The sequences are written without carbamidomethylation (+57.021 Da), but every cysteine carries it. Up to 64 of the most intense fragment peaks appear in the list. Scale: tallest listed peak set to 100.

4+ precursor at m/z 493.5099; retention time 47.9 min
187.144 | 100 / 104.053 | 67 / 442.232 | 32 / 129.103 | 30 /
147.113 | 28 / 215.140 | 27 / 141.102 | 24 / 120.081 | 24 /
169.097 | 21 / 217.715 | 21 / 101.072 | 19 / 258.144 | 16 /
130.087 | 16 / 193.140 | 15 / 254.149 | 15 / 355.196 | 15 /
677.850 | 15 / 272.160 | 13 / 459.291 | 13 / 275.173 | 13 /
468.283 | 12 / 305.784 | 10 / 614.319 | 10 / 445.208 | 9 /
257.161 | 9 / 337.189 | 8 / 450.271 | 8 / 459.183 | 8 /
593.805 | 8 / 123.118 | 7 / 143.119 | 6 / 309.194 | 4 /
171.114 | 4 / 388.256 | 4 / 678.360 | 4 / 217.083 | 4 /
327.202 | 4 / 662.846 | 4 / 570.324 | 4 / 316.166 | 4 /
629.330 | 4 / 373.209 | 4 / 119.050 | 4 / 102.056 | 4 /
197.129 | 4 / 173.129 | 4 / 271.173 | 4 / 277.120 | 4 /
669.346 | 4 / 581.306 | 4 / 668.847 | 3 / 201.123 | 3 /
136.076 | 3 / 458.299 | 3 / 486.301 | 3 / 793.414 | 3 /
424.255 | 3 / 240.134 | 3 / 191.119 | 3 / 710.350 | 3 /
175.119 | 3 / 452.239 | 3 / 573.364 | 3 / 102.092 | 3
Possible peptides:
1. TILGTMPAFEVSLQALQK plus an aluminium ion in place of three protons (+23.958 Da), site not determined (confidence 90%)
Organism: Homo sapiens
Identified fragments: 101.072 immonium Q, 104.053 immonium M, 120.081 immonium F, 129.103 y1-H2O+, 130.087 y1-NH3+, 141.102 internal PA-CO, 143.119 internal LG-CO, 147.113 y1+, 169.097 internal PA, 171.114 internal LG, 173.129 internal SL-CO, 187.144 a2+, 197.129 b2-H2O+, 201.123 internal SL, 215.140 b2+, 254.149 internal LGT-H2O, 257.161 y2-H2O+, 258.144 y2-NH3+, 272.160 internal LGT, 275.173 y2+, 316.166 internal PAF, 388.256 y3+, 458.299 a5+, 459.291 y4+, 468.283 b5-H2O+, 486.301 b5+, 570.324 y5-NH3+, 593.805 y10++, 629.330 y11++, 668.847 y12-H2O++, 669.346 y12-NH3++, 677.850 y12++

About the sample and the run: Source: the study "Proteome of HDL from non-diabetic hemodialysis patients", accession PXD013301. Sample species: Homo sapiens. The study characterises the protein composition of HDL particles isolated from plasma of non-diabetic hemodialysis patients and compares it with HDL from healthy potential kidney donors. Label-free quantification identifies HDL proteins that are more or less abundant in hemodialysis patients. The digest was prepared with trypsin. Instrument = Q Exactive.